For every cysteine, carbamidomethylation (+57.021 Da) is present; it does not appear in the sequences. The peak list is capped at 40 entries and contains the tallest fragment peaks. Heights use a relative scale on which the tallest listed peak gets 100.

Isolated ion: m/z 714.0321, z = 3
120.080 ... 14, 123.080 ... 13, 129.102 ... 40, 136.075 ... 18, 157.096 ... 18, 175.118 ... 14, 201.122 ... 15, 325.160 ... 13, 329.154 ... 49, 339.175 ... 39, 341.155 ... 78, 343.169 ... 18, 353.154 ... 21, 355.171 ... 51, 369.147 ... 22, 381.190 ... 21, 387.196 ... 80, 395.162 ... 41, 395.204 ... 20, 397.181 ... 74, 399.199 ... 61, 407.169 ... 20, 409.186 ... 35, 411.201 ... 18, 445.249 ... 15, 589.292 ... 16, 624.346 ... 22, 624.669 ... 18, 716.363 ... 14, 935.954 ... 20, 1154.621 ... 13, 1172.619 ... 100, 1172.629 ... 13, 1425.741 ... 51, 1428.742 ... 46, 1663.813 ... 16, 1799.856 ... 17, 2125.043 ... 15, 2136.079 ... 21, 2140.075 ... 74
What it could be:
* [+43.0058]-IIAAKDHASIQM[+15.9949]NVAEVDR	toss-up, 40%
* other	toss-up, 60%
Assignments:
ion	m/z
y_1+	175.118
y_5+	589.292
y_16+	1799.856
y_17++	935.954
b_1+	157.096
a_1+	129.102
precursor+	2140.075

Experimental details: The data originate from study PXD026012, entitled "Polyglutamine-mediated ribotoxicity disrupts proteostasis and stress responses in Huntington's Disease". The study's record names Homo sapiens and Mus musculus. Recorded for this sample: method: HCD, Orbitrap MS/MS peak list (MaxQuant). Peptides were generated by digestion with trypsin. The software merged each recognised isotope cluster into one peak at charge 1.